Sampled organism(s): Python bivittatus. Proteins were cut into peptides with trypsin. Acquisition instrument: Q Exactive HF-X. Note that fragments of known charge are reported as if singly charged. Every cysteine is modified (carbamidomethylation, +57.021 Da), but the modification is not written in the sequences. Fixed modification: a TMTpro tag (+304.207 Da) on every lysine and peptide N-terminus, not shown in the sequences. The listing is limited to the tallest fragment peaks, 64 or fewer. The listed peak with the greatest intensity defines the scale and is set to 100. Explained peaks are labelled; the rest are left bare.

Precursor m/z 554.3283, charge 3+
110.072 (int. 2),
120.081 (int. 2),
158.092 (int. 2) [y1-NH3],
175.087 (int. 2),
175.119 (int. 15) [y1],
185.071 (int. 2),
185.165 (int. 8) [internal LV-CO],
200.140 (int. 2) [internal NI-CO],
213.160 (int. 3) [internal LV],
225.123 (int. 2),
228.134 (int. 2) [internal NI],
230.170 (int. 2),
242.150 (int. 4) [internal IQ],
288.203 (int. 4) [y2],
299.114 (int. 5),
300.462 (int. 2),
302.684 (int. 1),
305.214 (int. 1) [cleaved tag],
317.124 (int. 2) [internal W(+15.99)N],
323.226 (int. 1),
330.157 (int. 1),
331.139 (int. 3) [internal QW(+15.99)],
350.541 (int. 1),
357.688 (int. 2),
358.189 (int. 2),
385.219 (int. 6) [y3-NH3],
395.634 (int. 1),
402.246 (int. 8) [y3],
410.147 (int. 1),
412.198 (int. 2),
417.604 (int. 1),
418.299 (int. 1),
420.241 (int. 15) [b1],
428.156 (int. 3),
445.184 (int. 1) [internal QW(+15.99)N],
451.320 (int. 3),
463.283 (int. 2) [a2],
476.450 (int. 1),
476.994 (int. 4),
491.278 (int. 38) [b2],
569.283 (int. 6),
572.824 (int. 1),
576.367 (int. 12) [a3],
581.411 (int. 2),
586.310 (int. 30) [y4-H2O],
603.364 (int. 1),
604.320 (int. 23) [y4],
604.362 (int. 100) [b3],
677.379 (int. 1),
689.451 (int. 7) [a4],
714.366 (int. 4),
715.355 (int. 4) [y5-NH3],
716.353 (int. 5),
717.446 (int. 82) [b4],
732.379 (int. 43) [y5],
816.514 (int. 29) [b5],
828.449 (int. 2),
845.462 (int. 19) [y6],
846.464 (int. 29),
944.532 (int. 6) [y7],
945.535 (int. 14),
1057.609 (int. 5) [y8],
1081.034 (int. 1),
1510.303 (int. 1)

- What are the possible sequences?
  DALLVIQW(+15.99)NIR
Probability: 90%